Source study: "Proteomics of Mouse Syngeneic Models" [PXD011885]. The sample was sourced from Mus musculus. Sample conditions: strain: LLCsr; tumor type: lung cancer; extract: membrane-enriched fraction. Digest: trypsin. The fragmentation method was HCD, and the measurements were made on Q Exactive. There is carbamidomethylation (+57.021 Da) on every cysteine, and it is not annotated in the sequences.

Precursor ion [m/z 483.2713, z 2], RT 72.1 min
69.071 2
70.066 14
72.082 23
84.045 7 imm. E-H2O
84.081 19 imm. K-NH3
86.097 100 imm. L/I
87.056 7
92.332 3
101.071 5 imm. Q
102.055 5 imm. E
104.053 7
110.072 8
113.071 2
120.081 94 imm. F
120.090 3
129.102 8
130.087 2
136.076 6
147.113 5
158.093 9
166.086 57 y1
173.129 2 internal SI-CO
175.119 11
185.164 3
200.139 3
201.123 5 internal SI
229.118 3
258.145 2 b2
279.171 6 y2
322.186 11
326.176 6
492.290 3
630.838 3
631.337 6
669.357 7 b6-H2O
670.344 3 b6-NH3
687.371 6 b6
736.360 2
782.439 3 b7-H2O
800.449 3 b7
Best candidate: KELQTSIF - fairly high
Error: +5.3 ppm | Intensity explained: 68% | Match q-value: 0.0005 | Protein match: ER membrane protein complex subunit 3 (Emc3, Q99KI3) | Position in protein: 254-261 | Species: Mus musculus | Precursor neutral mass: 964.528 Da | Residues the ladder does not order: K1-E2, L3-S6